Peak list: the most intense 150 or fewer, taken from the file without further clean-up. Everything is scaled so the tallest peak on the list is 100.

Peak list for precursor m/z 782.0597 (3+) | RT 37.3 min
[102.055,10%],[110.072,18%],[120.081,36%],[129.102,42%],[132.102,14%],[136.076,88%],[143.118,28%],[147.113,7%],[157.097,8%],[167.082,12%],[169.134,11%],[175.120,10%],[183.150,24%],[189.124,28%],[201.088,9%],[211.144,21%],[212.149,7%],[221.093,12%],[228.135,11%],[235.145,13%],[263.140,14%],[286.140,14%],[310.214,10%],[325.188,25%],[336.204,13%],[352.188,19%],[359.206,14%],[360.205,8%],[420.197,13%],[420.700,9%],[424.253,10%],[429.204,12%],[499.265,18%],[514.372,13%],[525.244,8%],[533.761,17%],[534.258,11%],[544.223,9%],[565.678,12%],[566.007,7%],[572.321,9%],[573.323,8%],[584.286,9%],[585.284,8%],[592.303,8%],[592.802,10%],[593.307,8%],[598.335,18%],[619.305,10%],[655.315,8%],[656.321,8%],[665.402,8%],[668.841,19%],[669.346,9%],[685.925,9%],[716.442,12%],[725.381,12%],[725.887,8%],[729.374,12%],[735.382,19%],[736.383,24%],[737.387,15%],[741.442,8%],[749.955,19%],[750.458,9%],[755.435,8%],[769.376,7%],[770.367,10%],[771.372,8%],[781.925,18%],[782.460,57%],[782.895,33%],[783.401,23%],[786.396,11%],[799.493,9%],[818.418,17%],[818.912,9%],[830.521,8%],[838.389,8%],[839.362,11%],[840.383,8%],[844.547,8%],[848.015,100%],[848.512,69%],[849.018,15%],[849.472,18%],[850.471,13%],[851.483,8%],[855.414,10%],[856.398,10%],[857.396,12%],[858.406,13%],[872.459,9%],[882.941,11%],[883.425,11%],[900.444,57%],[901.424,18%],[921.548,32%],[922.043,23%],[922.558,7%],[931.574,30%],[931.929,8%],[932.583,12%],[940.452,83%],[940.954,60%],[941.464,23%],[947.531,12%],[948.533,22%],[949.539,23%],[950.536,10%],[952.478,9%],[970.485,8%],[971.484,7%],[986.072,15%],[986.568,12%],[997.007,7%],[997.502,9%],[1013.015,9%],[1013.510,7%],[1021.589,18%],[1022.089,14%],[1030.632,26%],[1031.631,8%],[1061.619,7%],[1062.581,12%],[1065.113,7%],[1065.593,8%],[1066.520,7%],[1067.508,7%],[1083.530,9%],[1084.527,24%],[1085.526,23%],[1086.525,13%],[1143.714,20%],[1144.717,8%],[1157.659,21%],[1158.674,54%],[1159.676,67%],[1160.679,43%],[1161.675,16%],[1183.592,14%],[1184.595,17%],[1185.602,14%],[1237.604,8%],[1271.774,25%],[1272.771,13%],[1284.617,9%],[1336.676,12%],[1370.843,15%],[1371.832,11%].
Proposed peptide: GIDVLKEHDTEVLDAEDIYGI
Probability correct: 0.99
Alternative assignments: none
Elemental formula: C103H162N24O38
Mass error: +3.9 ppm
Share of listed intensity explained: 20%
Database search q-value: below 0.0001
From protein: Acetohydroxyacid synthase small subunit Related (MMP0716, Q6LZB3)
Position in protein: 121-141
Taxon: Methanococcus maripaludis
Stretches of unproven order: G1-D3, V4-E7, H8-E11, D14-A15
Peak assignments:
102.055 imm. E
110.072 imm. H
132.102 y1
136.076 imm. Y
143.118 a2
189.124 y2
286.140 b3
352.188 y3
619.305 b11(2+)
668.841 b12(2+)
669.346 b12(2+)+i
725.381 b13(2+)
725.887 b13(2+)+i
755.435 b7
818.418 b15(2+)
882.941 b16(2+)
931.929 b17-17(2+)
940.452 b17(2+)
940.954 b17(2+)+i
941.464 b17(2+)+2i
1237.604 b11
1336.676 b12
Likely interfering peptide: VVHYVMGNPSAEFPVQVQLVSKSDILIR (4+, m/z 782.18): y1 175.120, b3 336.204, b4 499.265, y4 514.372, b5 598.335, b6 729.374, b7 786.396, b8 900.444, y9 1030.632, b10 1084.527, y10 1143.714, y11 1271.774, y12 1370.843

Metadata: The study covers Nitratidesulfovibrio vulgaris str. Hildenborough and Methanococcus maripaludis S2. Proteolysis: trypsin. Run on Orbitrap Exploris 480, fragmented with HCD.